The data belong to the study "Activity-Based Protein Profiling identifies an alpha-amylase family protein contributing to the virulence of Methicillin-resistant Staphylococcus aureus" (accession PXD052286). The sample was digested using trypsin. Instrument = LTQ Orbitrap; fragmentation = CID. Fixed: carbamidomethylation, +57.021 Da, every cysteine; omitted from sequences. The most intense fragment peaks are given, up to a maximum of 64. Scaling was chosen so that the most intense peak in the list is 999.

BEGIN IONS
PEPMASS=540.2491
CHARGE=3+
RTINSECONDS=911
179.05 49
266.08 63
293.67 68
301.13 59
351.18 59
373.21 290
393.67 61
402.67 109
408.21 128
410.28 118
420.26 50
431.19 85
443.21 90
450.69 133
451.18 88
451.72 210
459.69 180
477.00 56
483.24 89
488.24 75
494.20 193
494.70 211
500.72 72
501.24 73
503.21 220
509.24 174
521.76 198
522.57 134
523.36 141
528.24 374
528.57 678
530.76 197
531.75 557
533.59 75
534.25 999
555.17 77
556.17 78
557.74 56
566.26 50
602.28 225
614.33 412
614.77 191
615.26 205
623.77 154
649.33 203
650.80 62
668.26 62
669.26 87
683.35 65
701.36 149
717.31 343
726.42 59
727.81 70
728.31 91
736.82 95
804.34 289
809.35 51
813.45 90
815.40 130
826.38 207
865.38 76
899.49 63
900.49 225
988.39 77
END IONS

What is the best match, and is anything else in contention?
YHSIISNSDNDPEK (almost certain, 99%)

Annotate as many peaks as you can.
| m/z | ion |
|---|---|
| 301.13 | b2 |
| 351.18 | b6^2 |
| 373.21 | y3 |
| 393.67 | y7-18^2 |
| 402.67 | y7^2 |
| 408.21 | b7^2 |
| 443.21 | b8-17^2 |
| 450.69 | y8-18^2 |
| 451.18 | y8-17^2 |
| 451.72 | b8^2 |
| 459.69 | y8^2 |
| 483.24 | b4-18 |
| 488.24 | y4 |
| 494.20 | y9-18^2 |
| 494.70 | y9-17^2 |
| 500.72 | b9-17^2 |
| 501.24 | b4 |
| 503.21 | y9^2 |
| 509.24 | b9^2 |
| 534.25 | prec-18^3 |
| 557.74 | b10-17^2 |
| 566.26 | b10^2 |
| 602.28 | y5 |
| 614.33 | b5 |
| 614.77 | b11-18^2 |
| 615.26 | b11-17^2 |
| 623.77 | b11^2 |
| 650.80 | y12-18^2 |
| 683.35 | b6-18 |
| 701.36 | b6 |
| 717.31 | y6 |
| 727.81 | b13-18^2 |
| 728.31 | b13-17^2 |
| 736.82 | b13^2 |
| 804.34 | y7 |
| 815.40 | b7 |
| 988.39 | y9-17 |